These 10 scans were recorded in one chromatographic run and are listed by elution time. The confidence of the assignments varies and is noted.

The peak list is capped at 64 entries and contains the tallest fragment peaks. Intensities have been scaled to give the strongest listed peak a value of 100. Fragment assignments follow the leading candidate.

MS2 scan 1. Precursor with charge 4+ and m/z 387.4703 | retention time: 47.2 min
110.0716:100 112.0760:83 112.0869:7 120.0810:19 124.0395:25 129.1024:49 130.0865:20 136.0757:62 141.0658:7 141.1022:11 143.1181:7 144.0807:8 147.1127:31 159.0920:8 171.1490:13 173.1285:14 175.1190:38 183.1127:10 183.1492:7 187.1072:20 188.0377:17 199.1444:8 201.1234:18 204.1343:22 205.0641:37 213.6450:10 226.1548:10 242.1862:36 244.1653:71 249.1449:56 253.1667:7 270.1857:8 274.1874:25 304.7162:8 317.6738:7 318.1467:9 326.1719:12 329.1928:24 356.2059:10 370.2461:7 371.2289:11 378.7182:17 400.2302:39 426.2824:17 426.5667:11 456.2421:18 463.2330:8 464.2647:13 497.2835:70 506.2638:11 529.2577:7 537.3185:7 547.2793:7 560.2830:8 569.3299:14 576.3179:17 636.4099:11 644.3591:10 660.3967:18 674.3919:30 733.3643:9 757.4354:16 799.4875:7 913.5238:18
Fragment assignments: none made
ID: no reliable match

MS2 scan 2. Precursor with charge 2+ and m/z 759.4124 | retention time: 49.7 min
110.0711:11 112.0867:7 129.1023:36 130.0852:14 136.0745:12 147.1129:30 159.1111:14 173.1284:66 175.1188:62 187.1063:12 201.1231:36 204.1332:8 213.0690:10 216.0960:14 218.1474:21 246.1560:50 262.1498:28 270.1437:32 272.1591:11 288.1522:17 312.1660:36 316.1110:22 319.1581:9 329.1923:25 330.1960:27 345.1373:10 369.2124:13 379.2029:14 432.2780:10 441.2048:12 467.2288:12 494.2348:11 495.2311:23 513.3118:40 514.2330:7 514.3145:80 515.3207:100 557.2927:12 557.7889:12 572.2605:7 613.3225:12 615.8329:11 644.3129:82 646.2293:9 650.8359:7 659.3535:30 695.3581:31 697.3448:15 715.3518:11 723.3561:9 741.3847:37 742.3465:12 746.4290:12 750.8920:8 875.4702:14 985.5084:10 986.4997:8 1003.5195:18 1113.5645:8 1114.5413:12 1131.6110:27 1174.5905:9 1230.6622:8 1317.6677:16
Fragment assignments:
147.1129 y1 +K
218.1474 y2 +A
432.2780 y4 +TI
746.4290 y6 +K[+57.0215]E
875.4702 y7 +E
1003.5195 y8 +Q
1131.6110 y9 +Q
1230.6622 y10 +V
615.8329 y10^2
1317.6677 y11 +S
659.3535 y11^2
201.1231 b2 +SI
288.1522 b3 +S
650.8359 b11^2
129.1023 y1-H2O
130.0852 y1-NH3
985.5084 y8-H2O
986.4997 y8-NH3
1113.5645 y9-H2O
557.2927 y9-H2O^2
557.7889 y9-NH3^2
270.1437 b3-H2O
369.2124 b4-H2O
173.1284 a2
750.8920 prec-NH3^2
572.2605 QEK[+57.0215]E internal
ID: SISVQQEK[+57.0215]ETIAK
Assignment confidence: 0.55
Could also be: SISVQQEKE[+57.0215]TIAK (prob. 0.15); anything else (prob. 0.30)
Positional isomers that this scan does not fully resolve.

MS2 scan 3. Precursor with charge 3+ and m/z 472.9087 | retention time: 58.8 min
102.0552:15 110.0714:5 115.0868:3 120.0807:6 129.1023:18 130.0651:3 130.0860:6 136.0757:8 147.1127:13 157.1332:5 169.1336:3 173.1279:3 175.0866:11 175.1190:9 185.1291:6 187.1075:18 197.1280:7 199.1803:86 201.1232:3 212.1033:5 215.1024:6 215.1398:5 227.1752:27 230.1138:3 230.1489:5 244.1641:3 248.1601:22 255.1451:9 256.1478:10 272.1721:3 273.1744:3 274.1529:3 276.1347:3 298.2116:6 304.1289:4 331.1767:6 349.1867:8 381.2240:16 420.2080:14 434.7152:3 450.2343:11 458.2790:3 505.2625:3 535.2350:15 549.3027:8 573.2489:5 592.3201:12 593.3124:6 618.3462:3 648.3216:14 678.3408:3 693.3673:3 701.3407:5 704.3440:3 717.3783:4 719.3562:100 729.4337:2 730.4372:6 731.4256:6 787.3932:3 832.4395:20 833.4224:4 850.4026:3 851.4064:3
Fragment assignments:
147.1127 y1 +K
349.1867 y2 +W[+15.9949]
450.2343 y3 +T
549.3027 y4 +V
678.3408 y5 +E
434.7152 b7^2
129.1023 y1-H2O
130.0860 y1-NH3
331.1767 y2-H2O
381.2240 b3-H2O
592.3201 b5-H2O
850.4026 b7-H2O
102.0552 a1
215.1398 a2
851.4064 b7-H2O isotope
ID: ELRPNEEVTW[+15.9949]K
Assignment confidence: 0.90
Chemical formula: C62H97N17O21
Backbone bonds with an ion: 5 of 10
Stretches of unproven order: E1-E6

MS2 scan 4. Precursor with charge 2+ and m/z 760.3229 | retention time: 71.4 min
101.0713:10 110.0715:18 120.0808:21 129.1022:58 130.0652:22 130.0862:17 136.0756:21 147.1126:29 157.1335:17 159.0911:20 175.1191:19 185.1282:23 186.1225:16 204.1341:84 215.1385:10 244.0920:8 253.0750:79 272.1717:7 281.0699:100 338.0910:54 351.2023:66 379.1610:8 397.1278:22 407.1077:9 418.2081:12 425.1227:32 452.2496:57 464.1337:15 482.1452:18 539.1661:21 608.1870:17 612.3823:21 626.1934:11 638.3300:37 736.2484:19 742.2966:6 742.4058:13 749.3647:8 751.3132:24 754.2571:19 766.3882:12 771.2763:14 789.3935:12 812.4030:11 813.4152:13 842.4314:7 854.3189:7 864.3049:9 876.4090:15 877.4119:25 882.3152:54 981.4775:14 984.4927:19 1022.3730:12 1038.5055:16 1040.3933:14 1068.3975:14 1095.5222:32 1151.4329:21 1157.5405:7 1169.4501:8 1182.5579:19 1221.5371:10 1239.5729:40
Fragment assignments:
147.1126 y1 +K
204.1341 y2 +G
351.2023 y3 +F
452.2496 y4 +T
638.3300 y5 +W
766.3882 y6 +Q
981.4775 y8 +SQ
1038.5055 y9 +G
1095.5222 y10 +G
1182.5579 y11 +S
1239.5729 y12 +G
281.0699 b2 +C[+39.9949]H
338.0910 b3 +G
425.1227 b4 +S
482.1452 b5 +G
539.1661 b6 +G
626.1934 b7 +S
754.2571 b8 +Q
882.3152 b9 +Q
1068.3975 b10 +W
1169.4501 b11 +T
129.1022 y1-H2O
130.0862 y1-NH3
186.1225 y2-H2O
749.3647 y6-NH3
877.4119 y7-NH3
464.1337 b5-H2O
608.1870 b7-H2O
736.2484 b8-H2O
864.3049 b9-H2O
1151.4329 b11-H2O
253.0750 a2
397.1278 a4
854.3189 a9
1040.3933 a10
751.3132 prec-H2O^2
101.0713 imm(Q)
110.0715 imm(H)
120.0808 imm(F)
159.0911 imm(W)
ID: C[+39.9949]HGSGGSQQWTFGK
Assignment confidence: 0.75
Could also be: anything else (prob. 0.25)

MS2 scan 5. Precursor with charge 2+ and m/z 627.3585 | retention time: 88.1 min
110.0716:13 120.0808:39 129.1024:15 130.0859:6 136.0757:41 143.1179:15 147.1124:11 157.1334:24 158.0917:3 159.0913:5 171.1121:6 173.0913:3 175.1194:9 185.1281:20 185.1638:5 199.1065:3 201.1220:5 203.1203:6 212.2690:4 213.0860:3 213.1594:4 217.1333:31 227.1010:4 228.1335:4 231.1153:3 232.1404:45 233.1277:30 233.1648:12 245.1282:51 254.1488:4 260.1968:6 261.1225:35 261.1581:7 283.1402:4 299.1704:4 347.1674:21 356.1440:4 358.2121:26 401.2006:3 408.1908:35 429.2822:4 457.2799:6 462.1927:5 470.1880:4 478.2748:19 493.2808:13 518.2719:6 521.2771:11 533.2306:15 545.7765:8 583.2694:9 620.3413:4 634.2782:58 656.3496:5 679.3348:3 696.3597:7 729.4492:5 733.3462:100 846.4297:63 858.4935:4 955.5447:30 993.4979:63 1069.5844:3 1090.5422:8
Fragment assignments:
147.1124 y1 +K
260.1968 y2 +I
729.4492 y6
858.4935 y7 +E
955.5447 y8 +P
478.2748 y8^2
1069.5844 y9 +N
185.1281 b2 +AL
299.1704 b3 +N
129.1024 y1-H2O
130.0859 y1-NH3
157.1334 a2
ID: ALNPEENLIIK
Assignment confidence: 0.90
Chemical formula: C56H96N14O18
Backbone bonds with an ion: 6 of 10
Stretches of unproven order: A1-L2, E6-I9

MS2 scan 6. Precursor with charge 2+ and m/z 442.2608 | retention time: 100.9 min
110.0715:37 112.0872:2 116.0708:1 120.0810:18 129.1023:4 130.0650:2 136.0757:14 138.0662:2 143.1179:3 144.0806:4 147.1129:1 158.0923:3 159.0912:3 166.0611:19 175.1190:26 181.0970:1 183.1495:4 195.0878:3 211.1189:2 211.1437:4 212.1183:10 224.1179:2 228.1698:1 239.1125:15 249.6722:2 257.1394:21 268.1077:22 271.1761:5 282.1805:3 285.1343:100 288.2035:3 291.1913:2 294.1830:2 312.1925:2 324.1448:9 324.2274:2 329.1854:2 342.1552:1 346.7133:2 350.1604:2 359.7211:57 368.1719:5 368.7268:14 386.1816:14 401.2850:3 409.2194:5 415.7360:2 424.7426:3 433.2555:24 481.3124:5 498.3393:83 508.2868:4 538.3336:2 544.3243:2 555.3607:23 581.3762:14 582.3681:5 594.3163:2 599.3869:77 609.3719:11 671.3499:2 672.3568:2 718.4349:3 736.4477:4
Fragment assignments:
175.1190 y1 +R
288.2035 y2 +L
401.2850 y3 +I
498.3393 y4 +P
249.6722 y4^2
599.3869 y5 +T
736.4477 y6 +H
368.7268 y6^2
285.1343 b2 +FH
386.1816 b3 +T
158.0923 y1-NH3
271.1761 y2-NH3
481.3124 y4-NH3
581.3762 y5-H2O
291.1913 y5-H2O^2
718.4349 y6-H2O
359.7211 y6-H2O^2
368.1719 b3-H2O
257.1394 a2
433.2555 prec-H2O^2
183.1495 PI-CO internal
211.1189 HT-CO internal
211.1437 PI internal
239.1125 HT internal
294.1830 TPI-H2O internal
312.1925 TPI internal
324.2274 PIL internal
110.0715 imm(H)
112.0872 imm(R-NH3)
120.0810 imm(F)
ID: FHTPILR
Assignment confidence: 0.99
Chemical formula: C42H66N12O9
Backbone bonds with an ion: 6 of 6
Stretches of unproven order: none

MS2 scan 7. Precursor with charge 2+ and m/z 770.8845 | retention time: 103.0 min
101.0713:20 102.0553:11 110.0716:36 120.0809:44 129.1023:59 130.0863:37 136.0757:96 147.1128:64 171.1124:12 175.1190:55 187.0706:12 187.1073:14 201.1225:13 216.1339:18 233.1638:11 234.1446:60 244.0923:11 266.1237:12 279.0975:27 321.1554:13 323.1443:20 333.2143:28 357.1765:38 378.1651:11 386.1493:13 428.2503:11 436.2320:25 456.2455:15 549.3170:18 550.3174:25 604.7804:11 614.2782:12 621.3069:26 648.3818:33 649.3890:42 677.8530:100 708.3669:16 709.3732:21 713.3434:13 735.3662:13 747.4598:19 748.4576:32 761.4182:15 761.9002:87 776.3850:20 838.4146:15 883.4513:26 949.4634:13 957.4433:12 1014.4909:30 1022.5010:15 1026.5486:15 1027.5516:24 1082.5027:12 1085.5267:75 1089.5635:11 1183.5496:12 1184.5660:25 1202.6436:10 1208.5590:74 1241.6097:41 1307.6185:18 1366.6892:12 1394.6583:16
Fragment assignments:
147.1128 y1 +K
234.1446 y2 +S
333.2143 y3 +V
614.2782 y6 +GSD[+21.9819]
713.3434 y7 +V
883.4513 y9 +GI
1014.4909 y10 +M
1085.5267 y11 +A
1241.6097 y13 +GV
621.3069 y13^2
677.8530 y14^2 +I
735.3662 y15^2 +D
187.0706 b2 +AD
357.1765 b4 +IG
456.2455 b5 +V
1208.5590 b13
1307.6185 b14 +V
1394.6583 b15 +S
129.1023 y1-H2O
130.0863 y1-NH3
216.1339 y2-H2O
428.2503 a5
171.1124 IG internal
187.1073 VS internal
ID: ADIGVAMGIVGSDVSK with a sodium ion in place of a proton (+21.982 Da) (unlocalised)
Assignment confidence: 0.90

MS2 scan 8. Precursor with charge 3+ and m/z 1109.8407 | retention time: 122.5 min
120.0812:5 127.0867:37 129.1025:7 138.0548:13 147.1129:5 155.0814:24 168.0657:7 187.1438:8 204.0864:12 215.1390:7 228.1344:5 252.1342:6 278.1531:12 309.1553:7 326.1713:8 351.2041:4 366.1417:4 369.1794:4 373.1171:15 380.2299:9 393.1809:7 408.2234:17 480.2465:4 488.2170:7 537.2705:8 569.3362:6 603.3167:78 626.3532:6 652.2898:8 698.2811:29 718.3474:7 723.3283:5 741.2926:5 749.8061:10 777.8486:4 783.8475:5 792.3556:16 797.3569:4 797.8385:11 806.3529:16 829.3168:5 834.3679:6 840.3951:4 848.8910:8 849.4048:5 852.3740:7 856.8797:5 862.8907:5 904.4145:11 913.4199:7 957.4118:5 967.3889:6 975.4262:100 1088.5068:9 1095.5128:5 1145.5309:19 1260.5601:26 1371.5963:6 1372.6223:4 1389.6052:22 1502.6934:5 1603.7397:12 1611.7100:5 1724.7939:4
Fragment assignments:
147.1129 y1 +K
278.1531 y2 +M
393.1809 y3 +D
603.3167 y5 +PL
718.3474 y6 +D
975.4262 y8 +PC[+57.0215]
488.2170 y8^2
1088.5068 y9 +I
1145.5309 y10 +G
1260.5601 y11 +N[+0.9840]
1389.6052 y12 +E
1502.6934 y13 +I
1603.7397 y14 +T
155.0814 b2 +GP
252.1342 b3 +P
309.1553 b4 +G
408.2234 b5 +V
537.2705 b6 +E
652.2898 b7 +D
723.3283 b8 +A
852.3740 b9 +E
967.3889 b10 +D
749.8061 b14^2
1611.7100 b15 +I
806.3529 b15^2
1724.7939 b16 +I
862.8907 b16^2
913.4199 b17^2 +T
129.1025 y1-H2O
957.4118 y8-H2O
1371.5963 y12-H2O
834.3679 b9-H2O
741.2926 b14-NH3^2
797.3569 b15-H2O^2
797.8385 b15-NH3^2
904.4145 b17-H2O^2
127.0867 a2
380.2299 a5
187.1438 IT-CO internal
215.1390 IT internal
228.1344 NI internal
326.1713 DPL internal
351.2041 PPGV internal
373.1171 PC[+57.0215]D internal
480.2465 PPGVE internal
698.2811 PC[+57.0215]DPLD internal
ID: GPPGVEDAEDKC[+57.0215]ENIITIEN[+0.9840]GIPC[+57.0215]DPLDMK
Assignment confidence: 0.99
Chemical formula: C139H223N35O53S3
Backbone bonds with an ion: 23 of 29
Stretches of unproven order: G1-P2, K11-N14, P23-C24, P26-L27

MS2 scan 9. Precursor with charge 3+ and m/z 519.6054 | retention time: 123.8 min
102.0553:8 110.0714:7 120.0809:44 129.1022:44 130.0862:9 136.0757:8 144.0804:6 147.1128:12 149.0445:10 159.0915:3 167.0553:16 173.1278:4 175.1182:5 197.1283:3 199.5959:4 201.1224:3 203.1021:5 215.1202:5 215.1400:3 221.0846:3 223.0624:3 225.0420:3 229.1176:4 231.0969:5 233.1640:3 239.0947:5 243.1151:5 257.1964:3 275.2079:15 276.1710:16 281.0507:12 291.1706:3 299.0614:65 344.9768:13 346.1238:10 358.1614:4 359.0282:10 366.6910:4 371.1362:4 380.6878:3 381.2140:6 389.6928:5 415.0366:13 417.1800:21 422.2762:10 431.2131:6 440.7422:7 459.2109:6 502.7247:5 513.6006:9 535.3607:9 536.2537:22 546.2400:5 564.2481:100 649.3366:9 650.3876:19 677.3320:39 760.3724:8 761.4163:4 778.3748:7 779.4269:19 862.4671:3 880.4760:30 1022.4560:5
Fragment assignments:
147.1128 y1 +K
275.2079 y2 +K
422.2762 y3 +F
535.3607 y4 +L
650.3876 y5 +D
779.4269 y6 +E
880.4760 y7 +T
440.7422 y7^2
417.1800 b4
564.2481 b5 +F
677.3320 b6 +L
778.3748 b7 +T
1022.4560 b9 +ED
129.1022 y1-H2O
130.0862 y1-NH3
257.1964 y2-H2O
761.4163 y6-H2O
381.2140 y6-H2O^2
862.4671 y7-H2O
197.1283 b2-CH4SO
243.1151 b2-H2O
546.2400 b5-H2O
760.3724 b7-H2O
536.2537 a5
649.3366 a6
513.6006 prec-H2O^3
201.1224 DL-CO internal
203.1021 TE-CO internal
215.1400 LT internal
229.1176 DL internal
231.0969 TE internal
276.1710 FK internal
346.1238 TED internal
358.1614 EDL internal
459.2109 LTED internal
102.0553 imm(E)
120.0809 imm(F)
ID: M[+15.9949]LS[-18.0106]SFLTEDLFKK
Assignment confidence: 0.40
Could also be: M[+15.9949]LSS[-18.0106]FLTEDLFKK (prob. 0.35); anything else (prob. 0.25)
Positional isomers that this scan does not fully resolve.

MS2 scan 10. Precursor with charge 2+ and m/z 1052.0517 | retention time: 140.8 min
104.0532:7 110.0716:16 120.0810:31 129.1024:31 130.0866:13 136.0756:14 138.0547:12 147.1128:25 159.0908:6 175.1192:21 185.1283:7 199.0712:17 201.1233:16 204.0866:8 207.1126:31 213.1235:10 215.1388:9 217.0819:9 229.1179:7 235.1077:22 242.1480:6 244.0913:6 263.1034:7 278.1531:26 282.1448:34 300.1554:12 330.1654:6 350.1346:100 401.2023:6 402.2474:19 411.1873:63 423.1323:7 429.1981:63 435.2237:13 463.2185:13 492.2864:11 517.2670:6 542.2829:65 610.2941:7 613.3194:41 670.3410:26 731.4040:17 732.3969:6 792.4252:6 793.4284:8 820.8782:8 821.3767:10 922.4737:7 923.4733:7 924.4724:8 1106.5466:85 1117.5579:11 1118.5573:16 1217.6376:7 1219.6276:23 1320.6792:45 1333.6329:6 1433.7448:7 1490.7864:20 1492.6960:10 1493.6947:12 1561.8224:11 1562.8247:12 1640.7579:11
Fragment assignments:
175.1192 y1 +R
402.2474 y3 +QV
731.4040 y6 +TLD
1106.5466 y9 +PYD
1219.6276 y10 +L
1320.6792 y11 +T
1490.7864 y13 +GI
1561.8224 y14 +A
213.1235 b2 +[+27.9949]-AL
300.1554 b3 +S
429.1981 b4 +E
542.2829 b5 +I
613.3194 b6 +A
670.3410 b7 +G
282.1448 b3-H2O
411.1873 b4-H2O
185.1283 a2
401.2023 a4
199.0712 SE-H2O internal
201.1233 LS internal
215.1388 IT internal
217.0819 SE internal
229.1179 LD internal
242.1480 IAG internal
244.0913 DQ internal
330.1654 LSE internal
136.0756 imm(Y)
1562.8247 y14 isotope
ID: [+27.9949]-ALSEIAGITLPYDTLDQVR
Assignment confidence: 0.90
Chemical formula: C93H151N23O32
Backbone bonds with an ion: 12 of 18
Stretches of unproven order: A1-L2, P11-D13, T14-D16, Q17-V18

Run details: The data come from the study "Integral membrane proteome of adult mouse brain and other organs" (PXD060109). This sample is of Mus musculus origin. Conditions of this sample: genotype: wild type; material: kidney; extract: integral membrane fraction (carbonate-extracted); time: adult. Digestion of the proteins employed trypsin.